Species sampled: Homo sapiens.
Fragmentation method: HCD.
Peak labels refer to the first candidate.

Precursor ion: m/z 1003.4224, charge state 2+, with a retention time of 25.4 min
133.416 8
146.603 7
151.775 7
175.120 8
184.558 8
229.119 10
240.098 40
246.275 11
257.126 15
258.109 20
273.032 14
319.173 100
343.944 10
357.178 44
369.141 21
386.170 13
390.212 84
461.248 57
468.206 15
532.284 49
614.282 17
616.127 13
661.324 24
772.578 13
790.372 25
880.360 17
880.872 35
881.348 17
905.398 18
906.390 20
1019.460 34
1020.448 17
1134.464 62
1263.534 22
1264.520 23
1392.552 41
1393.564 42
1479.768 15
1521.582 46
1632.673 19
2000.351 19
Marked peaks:
175.120 → y1 +R
319.173 → y3 +GS
390.212 → y4 +A
461.248 → y5 +A
532.284 → y6 +A
661.324 → y7 +E
790.372 → y8 +E
905.398 → y9 +D
1134.464 → y11 +DN
1392.552 → y13 +EE
1521.582 → y14 +E
229.119 → b2 +VE
357.178 → b3 +Q
614.282 → b5 +QE
880.360 → y16-H2O++
468.206 → b4-NH3
240.098 → int(EQ-H2O)
257.126 → int(QQ)
258.109 → int(EQ)
386.170 → int(EQQ)
1393.564 → y13 M+1
Interpretation: VEQQEEEDNDEEAAAGSR (confident, 99%)
Chemical formula: C77H120N24O39
Error: +7.9 ppm
Intensity explained: 69%
Cleavages seen: 13 of 17
Observed mass: 2004.830 Da